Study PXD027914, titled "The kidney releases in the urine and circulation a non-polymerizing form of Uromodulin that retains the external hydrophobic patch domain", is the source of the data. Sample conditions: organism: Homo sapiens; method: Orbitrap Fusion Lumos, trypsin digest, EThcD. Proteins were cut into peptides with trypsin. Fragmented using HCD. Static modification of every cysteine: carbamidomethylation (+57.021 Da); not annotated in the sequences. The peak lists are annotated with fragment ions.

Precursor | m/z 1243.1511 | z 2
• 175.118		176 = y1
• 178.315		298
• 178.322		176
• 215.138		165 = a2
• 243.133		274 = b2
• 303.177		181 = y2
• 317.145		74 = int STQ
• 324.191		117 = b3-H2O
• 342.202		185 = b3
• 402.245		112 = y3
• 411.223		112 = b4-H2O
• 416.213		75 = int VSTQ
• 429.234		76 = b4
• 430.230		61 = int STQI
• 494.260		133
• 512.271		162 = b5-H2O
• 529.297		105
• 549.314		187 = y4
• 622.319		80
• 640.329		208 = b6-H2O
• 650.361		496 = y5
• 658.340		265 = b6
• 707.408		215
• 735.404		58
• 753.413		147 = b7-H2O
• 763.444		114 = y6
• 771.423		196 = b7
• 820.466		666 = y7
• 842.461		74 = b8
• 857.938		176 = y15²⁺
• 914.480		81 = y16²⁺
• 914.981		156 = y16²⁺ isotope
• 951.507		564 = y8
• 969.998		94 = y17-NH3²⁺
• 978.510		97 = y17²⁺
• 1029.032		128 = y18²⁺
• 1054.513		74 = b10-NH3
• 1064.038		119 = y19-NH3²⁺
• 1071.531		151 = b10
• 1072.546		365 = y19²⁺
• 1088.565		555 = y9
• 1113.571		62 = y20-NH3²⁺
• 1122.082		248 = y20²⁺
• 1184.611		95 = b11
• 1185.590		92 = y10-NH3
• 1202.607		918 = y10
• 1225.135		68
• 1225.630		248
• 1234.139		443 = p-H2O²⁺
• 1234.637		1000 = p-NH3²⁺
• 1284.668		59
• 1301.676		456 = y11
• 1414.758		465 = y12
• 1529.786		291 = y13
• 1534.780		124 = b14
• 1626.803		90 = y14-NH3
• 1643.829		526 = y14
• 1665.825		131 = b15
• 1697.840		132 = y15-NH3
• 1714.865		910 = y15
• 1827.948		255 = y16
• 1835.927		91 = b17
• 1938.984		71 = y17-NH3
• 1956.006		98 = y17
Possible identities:
  EIVSTQIANDLVNHMGITFVQR: 99%
Mods: none; Chemical formula: C108H177N31O34S; Share of listed intensity explained: 90%; Cleavages seen: 20 of 21; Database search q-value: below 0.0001